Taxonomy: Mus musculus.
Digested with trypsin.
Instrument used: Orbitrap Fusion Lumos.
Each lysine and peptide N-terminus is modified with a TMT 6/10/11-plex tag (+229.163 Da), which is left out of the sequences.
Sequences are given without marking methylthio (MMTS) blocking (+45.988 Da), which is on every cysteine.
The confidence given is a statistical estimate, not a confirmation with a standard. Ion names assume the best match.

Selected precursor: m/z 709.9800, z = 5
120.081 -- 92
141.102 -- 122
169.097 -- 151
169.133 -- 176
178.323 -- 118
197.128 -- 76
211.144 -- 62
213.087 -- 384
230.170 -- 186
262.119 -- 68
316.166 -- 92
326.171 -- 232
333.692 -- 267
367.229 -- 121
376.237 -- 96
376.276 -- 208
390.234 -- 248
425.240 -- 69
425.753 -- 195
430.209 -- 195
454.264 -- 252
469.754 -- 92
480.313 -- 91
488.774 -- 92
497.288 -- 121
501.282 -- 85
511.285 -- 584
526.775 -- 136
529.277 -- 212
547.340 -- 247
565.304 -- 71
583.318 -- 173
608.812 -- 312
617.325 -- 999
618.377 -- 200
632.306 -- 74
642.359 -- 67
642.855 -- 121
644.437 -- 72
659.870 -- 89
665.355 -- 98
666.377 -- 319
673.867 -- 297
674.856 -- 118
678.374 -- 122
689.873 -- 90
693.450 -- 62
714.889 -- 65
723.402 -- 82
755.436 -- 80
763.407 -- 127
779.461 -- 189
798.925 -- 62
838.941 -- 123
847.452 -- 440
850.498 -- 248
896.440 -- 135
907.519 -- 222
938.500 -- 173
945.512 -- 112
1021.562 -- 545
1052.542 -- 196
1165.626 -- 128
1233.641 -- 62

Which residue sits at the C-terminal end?
K, lysine.

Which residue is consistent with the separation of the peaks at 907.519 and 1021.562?
A gap of 114.043 fits asparagine (N), residue mass 114.043.

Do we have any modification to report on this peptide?
Yes, this peptide has phosphorylation on S25.

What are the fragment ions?
376.276: y1, 547.340: y3, 618.377: y4, 755.436: y5, 632.306: y10++, 896.440: y15++, 367.229: b1, 480.313: b2, 666.377: b4, 333.692: b4++, 779.461: b5, 390.234: b5++, 850.498: b6, 425.753: b6++, 907.519: b7, 454.264: b7++, 1021.562: b8, 511.285: b8++, 1233.641: b10, 617.325: b10++, 673.867: b11++, 723.402: b12++, 938.500: y8-H3PO4, 469.754: y8-H3PO4++, 1052.542: y9-H3PO4, 526.775: y9-H3PO4++, 1165.626: y10-H3PO4, 583.318: y10-H3PO4++, 689.873: y12-H3PO4++, 763.407: y13-H3PO4++, 798.925: y14-H3PO4++, 847.452: y15-H3PO4++, 945.512: y17-H3PO4++, 608.812: b10-NH3++, 665.355: b11-NH3++, 714.889: b12-NH3++, 141.102: int PA-CO, 169.097: int PA, 169.133: int PV-CO, 197.128: int PV, 211.144: int LP, 213.087: int PD, 262.119: int FN, 316.166: int PAF, 326.171: int PDL, 425.240: int PDLV, 430.209: int PAFN, 529.277: int PAFNV, 642.359: int PAFNVI, 120.081: immonium F, 230.170: whole tag

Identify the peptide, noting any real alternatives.
  HIADLAGNPDLVLPVPAFNVINGGS[Phospho]HAGNK 99%